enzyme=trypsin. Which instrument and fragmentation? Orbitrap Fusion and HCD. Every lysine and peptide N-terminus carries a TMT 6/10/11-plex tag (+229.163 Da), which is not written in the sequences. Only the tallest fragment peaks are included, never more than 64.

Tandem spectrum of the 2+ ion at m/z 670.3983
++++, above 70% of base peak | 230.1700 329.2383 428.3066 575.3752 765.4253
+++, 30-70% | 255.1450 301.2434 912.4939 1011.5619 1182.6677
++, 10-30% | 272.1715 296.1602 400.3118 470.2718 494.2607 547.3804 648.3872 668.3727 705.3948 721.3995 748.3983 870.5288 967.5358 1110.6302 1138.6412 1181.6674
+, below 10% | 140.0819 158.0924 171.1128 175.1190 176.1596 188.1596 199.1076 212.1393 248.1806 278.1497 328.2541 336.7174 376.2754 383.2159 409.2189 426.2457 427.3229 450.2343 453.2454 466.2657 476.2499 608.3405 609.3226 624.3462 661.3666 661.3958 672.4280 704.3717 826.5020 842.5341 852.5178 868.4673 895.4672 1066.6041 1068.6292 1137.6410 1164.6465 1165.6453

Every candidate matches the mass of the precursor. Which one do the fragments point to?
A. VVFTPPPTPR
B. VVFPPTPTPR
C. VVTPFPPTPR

VVFPPTPTPR, labeled B. The counts of b and y ions that match are 12 for A, 14 for B and 9 for C.

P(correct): 99%
Assignments: 158.09 [y1-NH3], 171.11 [int. PT-CO], 175.12 [y1], 199.11 [int. PT], 230.17 [whole tag], 255.15 [y2-NH3], 272.17 [y2], 278.15 [int. PPT-H2O], 296.16 [int. PPT], 301.24 [a1], 329.24 [b1], 383.22 [y7++], 400.31 [a2], 428.31 [b2], 453.25 [y4-NH3], 470.27 [y4], 494.26 [int. PPTPT], 547.38 [a3], 575.38 [b3], 661.40 [prec-H2O++], 668.37 [y6], 672.43 [b4], 748.40 [y7-NH3], 765.43 [y7], 842.53 [a6], 852.52 [b6-H2O], 870.53 [b6], 895.47 [y8-NH3], 912.49 [y8], 1011.56 [y9], 1068.63 [b8]